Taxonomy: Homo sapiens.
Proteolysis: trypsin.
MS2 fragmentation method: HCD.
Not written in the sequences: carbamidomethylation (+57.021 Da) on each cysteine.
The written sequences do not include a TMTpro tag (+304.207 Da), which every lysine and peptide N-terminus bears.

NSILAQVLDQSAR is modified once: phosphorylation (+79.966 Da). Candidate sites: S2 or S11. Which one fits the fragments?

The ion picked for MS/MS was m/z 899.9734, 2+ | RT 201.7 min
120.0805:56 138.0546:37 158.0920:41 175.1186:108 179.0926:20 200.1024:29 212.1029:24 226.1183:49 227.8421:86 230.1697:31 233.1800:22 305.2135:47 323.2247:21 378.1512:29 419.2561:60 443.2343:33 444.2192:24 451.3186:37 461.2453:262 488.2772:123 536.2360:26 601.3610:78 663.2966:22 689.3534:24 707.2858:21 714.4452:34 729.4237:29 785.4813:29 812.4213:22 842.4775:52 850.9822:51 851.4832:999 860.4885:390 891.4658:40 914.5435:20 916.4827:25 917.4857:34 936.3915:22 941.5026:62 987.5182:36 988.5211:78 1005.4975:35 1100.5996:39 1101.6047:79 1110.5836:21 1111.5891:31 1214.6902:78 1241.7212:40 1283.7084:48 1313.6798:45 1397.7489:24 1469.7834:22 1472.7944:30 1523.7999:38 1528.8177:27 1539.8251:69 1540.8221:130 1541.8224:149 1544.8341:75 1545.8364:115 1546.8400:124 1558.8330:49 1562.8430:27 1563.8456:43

The peptide is NS(+79.97)ILAQVLDQSAR, with the modification on S2. The evidence from y4 at 461.2453, y9 at 987.5182 and y10 at 1100.5996 fits S2 and not S11.

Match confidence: 99%
Assigned peaks: 158.0920: y1-NH3 | 175.1186: y1 | 305.2135: tag ion | 419.2561: b1 | 443.2343: y4-H2O | 444.2192: y4-NH3 | 461.2453: y4 | 488.2772: b2-H3PO4 | 601.3610: b3-H3PO4 | 689.3534: y6 | 714.4452: b4-H3PO4 | 785.4813: b5-H3PO4 | 812.4213: b4 | 850.9822: precursor-H3PO4++ | 916.4827: y8 | 987.5182: y9 | 1100.5996: y10 | 1110.5836: b7